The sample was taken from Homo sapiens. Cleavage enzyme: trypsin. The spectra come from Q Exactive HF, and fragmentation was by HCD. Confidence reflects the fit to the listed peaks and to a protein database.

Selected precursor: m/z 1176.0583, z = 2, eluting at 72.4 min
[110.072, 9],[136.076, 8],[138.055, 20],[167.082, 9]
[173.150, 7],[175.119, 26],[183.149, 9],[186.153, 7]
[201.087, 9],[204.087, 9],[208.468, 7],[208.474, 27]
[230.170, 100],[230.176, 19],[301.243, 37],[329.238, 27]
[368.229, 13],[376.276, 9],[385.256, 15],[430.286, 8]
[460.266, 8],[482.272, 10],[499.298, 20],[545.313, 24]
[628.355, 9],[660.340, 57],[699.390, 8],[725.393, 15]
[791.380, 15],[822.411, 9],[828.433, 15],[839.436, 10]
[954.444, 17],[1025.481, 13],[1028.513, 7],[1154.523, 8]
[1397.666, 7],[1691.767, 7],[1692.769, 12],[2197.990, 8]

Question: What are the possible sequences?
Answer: [TMT6plex]-VTDDMYAEQTENPENPLR
Conf.: 99%

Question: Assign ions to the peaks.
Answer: whole tag at 230.170; b4 at 660.340; a1 at 301.243; b1 at 329.238; y1 at 175.119; b3 at 545.313; y4 at 499.298; b6 at 954.444; y6 at 725.393; b5 at 791.380; y3 at 385.256; y3-17 at 368.229; b7 at 1025.481; y14 M+1 at 1692.769; y7 at 839.436; y4-17 at 482.272; y7-17 at 822.411; internal AE at 201.087; b2 at 430.286; b8 at 1154.523; immonium Y at 136.076; y14 at 1691.767; y12 at 1397.666

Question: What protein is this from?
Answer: Transcriptional regulator QRICH1 (QRICH1, Q2TAL8), residues 683 to 700.

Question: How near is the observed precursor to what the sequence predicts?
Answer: We calculate m/z 1176.0548, so the error is +3.0 ppm.